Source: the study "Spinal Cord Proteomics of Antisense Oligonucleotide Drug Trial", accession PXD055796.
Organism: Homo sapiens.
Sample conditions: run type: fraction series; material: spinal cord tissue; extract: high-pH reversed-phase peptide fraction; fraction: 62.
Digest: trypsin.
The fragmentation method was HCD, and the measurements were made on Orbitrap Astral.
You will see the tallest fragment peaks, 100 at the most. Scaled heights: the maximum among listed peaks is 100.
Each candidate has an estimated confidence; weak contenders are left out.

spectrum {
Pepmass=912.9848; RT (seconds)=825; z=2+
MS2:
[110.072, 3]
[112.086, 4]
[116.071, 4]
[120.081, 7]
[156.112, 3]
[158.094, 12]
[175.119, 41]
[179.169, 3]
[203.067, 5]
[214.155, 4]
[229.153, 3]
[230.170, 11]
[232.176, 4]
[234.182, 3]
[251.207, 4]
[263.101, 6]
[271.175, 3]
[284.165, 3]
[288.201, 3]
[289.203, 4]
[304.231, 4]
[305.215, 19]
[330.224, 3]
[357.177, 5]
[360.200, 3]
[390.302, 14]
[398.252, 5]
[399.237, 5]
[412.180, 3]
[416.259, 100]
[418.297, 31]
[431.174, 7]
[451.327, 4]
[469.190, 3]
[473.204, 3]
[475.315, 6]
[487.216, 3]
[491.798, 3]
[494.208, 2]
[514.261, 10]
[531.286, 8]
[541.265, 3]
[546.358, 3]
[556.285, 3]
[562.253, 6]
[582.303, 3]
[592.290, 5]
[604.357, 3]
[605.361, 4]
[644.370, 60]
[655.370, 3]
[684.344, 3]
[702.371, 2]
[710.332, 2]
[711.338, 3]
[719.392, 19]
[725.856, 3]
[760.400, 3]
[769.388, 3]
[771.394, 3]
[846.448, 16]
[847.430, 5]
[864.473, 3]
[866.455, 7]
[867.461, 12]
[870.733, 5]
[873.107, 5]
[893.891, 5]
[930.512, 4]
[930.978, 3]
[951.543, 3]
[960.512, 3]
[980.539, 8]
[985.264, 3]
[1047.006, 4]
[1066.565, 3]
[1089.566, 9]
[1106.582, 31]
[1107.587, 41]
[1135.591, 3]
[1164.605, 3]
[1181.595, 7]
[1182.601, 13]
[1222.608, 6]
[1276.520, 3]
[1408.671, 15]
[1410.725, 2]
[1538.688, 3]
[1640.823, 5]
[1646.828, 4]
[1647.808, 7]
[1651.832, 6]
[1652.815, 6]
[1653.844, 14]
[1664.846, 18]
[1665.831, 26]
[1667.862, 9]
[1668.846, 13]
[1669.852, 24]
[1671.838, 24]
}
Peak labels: {"175.119": "y1", "288.201": "y2", "416.259": "y3", "531.286": "y4", "644.370": "y5", "1106.582": "y9", "418.297": "b1", "475.315": "b2", "604.357": "b3", "719.392": "b4", "866.455": "b5", "1066.565": "b7", "1181.595": "b8", "158.094": "y1-NH3", "271.175": "y2-NH3", "398.252": "y3-H2O", "399.237": "y3-NH3", "514.261": "y4-NH3", "1089.566": "y9-NH3", "390.302": "a1", "203.067": "int SD", "263.101": "int DF", "357.177": "int LDQ", "431.174": "int SDLD", "112.086": "immonium R-NH3", "120.081": "immonium F", "305.215": "intact tag", "1107.587": "y9 13C"}
Possible identities: {"(+304.21)-IGEDFISDLDQLR": "secure"}
Molecular formula: C74[13C]7H130N18[15N]2O27
Bond coverage: 11 of 12
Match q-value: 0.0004
Source protein: Glycogen phosphorylase, muscle form (PYGM, P11217)